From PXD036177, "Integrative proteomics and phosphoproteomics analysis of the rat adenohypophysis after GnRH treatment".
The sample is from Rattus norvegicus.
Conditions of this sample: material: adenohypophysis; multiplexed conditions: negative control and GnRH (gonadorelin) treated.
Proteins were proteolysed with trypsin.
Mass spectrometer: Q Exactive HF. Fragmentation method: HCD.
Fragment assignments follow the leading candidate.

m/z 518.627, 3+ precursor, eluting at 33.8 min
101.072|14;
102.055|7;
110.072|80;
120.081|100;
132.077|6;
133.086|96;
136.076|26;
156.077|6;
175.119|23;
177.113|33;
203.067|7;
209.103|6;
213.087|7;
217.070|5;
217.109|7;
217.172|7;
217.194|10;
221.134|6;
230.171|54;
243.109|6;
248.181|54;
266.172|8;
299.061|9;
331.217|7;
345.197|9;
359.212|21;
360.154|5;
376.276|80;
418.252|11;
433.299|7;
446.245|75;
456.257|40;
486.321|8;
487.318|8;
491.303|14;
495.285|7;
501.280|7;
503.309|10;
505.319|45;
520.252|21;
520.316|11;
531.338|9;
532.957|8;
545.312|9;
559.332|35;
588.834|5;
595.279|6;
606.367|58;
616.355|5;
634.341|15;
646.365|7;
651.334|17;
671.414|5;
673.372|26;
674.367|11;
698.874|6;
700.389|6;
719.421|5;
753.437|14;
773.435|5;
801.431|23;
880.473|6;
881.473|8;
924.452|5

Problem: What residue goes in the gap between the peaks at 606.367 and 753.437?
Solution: The spacing of 147.070 matches phenylalanine (F), whose residue mass is 147.068.

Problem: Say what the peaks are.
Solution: 101.07 imm. Q, 102.06 imm. E, 120.08 imm. F, 230.17 tag ion, 345.20 b1, 376.28 y1, 418.25 a2, 446.25 b2, 505.32 y2, 531.34 a3, 559.33 b3, 606.37 y3, 673.37 b4, 753.44 y4, 773.44 a5, 801.43 b5

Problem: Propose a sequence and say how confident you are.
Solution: [TMT6plex]-DTINQFTEK[TMT6plex]
Match confidence: near certain, 99%
Not ruled out: none found

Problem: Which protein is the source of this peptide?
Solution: A-kinase anchoring protein 9 (Akap9, A0A0G2K548), residues 2770 to 2778 (not unique: other genes encoding it, 1).

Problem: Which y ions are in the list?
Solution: y1, y2, y3 and y4.

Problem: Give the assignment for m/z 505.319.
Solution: The m/z 505.319 peak is y2, meaning the last 2 residues (EK), charge 1+.

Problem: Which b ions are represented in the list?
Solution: b1, b2, b3, b4 and b5.